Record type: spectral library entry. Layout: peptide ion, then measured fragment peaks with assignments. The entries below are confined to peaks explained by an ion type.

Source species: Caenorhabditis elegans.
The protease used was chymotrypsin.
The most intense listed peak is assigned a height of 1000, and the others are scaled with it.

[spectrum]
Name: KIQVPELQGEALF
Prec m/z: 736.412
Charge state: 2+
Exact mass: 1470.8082
| ProductMz | rel_int | assignment |
| --- | --- | --- |
| 166.09 | 524 | y1 |
| 258.11 | 348 | internal-GEA |
| 279.17 | 574 | y2 |
| 340.19 | 430 | internal-PEL |
| 441.32 | 251 | a4 |
| 468.25 | 626 | internal-PELQ |
| 469.31 | 1000 | b4 |
| 497.29 | 322 | b9++ |
| 654.31 | 474 | internal-PELQGE |
| 695.41 | 288 | b6 |
| 808.49 | 449 | b7 |
| 936.55 | 457 | b8 |
| 993.57 | 436 | b9 |
| 1122.62 | 371 | b10 |
| 1193.66 | 467 | b11 |
Confidence in the match: 99%

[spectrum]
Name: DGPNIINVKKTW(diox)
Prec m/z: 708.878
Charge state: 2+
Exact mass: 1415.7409
| ProductMz | rel_int | assignment |
| --- | --- | --- |
| 212.10 | 821 | internal-PN |
| 228.13 | 434 | internal-NI |
| 228.17 | 239 | internal-VK |
| 237.09 | 178 | y1 |
| 252.10 | 194 | b3-H2O |
| 257.20 | 320 | internal-KK |
| 269.12 | 240 | internal-GPN |
| 325.19 | 357 | internal-PNI |
| 327.20 | 262 | internal-INV |
| 338.14 | 542 | y2 |
| 341.22 | 121 | internal-NII |
| 356.16 | 127 | a4 |
| 366.14 | 288 | b4-H2O |
| 382.21 | 165 | internal-GPNI |
| 384.15 | 542 | b4 |
| 466.23 | 1000 | y3 |
| 469.24 | 276 | a5 |
| 470.31 | 162 | internal-NVKK |
| 480.21 | 249 | b5-NH3 |
| 497.24 | 466 | b5 |
| 594.33 | 726 | y4 |
| 693.39 | 328 | y5 |
| 807.44 | 671 | y6 |
| 920.52 | 859 | y7 |
| 1033.60 | 212 | y8 |
| 1147.65 | 146 | y9 |
| 1244.70 | 156 | y10 |
| 1301.73 | 180 | y11 |
Confidence in the match: 90%

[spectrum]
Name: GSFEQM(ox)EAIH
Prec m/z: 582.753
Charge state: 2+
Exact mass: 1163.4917
| ProductMz | rel_int | assignment |
| --- | --- | --- |
| 110.07 | 171 | Imm-H |
| 120.08 | 1000 | Imm-F |
| 156.08 | 785 | y1 |
| 269.16 | 167 | y2 |
| 274.12 | 208 | b3-H2O |
| 340.20 | 157 | y3 |
| 348.12 | 119 | internal-M(ox)EA |
| 451.23 | 90 | y4-H2O |
| 469.24 | 144 | y4 |
| 616.28 | 180 | y5 |
| 727.31 | 138 | y6-NH3 |
Confidence in the match: 99%

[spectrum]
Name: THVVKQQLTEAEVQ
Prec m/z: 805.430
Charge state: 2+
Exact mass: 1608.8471
| ProductMz | rel_int | assignment |
| --- | --- | --- |
| 147.08 | 583 | y1 |
| 201.09 | 135 | internal-EA |
| 203.10 | 43 | internal-TE-CO |
| 211.12 | 81 | a2 |
| 221.10 | 47 | b2-H2O |
| 229.12 | 76 | y2-NH3 |
| 231.10 | 126 | internal-TE |
| 239.11 | 1000 | b2 |
| 246.15 | 359 | y2 |
| 257.12 | 52 | internal-QQ |
| 302.13 | 92 | internal-TEA |
| 320.17 | 49 | b3-H2O |
| 330.13 | 64 | internal-EAE |
| 338.18 | 755 | b3 |
| 431.18 | 47 | internal-TEAE |
| 437.25 | 282 | b4 |
| 675.39 | 106 | b6-H2O |
| 693.40 | 94 | b6 |
| 821.46 | 130 | b7 |
| 934.55 | 118 | b8 |
| 1017.58 | 67 | b9-H2O |
| 1035.59 | 64 | b9 |
| 1146.63 | 66 | b10-H2O |
| 1164.64 | 103 | b10 |
| 1217.67 | 72 | b11-H2O |
| 1235.68 | 135 | b11 |
| 1347.70 | 44 | b12-NH3 |
| 1364.72 | 105 | b12 |
Confidence in the match: 99%